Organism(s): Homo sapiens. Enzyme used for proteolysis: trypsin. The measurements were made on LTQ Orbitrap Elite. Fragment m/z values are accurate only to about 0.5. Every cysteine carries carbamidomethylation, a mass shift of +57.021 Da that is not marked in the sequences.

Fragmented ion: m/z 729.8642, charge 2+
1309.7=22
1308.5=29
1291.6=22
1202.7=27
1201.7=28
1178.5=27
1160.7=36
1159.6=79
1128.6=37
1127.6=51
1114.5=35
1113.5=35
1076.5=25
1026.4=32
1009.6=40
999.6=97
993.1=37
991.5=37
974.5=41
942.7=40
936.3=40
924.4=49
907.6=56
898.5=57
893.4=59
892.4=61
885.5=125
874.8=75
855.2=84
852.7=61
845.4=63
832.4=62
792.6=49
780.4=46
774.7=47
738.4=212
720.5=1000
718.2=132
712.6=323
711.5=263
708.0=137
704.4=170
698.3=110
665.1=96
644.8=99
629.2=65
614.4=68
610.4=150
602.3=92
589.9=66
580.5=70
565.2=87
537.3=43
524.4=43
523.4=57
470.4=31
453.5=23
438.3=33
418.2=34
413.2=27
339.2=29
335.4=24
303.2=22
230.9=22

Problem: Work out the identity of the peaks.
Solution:
mz,ion
335.4,y3
523.4,y5
580.5,y11^2
610.4,y6
644.8,y12^2
704.4,b6-NH3
720.5,parent-H2O^2
738.4,y8
832.4,b8-NH3
885.5,y9
936.3,b9
999.6,y10
1159.6,y11
1160.7,y11+i
1178.5,b12-NH3
1291.6,b13-NH3
1308.5,b13
1309.7,b13+i

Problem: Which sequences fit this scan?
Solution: {"GLECNFGASSTALK(+4.03)": "almost certain"}

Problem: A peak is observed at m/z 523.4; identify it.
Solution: The annotation at m/z 523.4 is y5, which stands for the last 5 residues (STALK), charge 1+.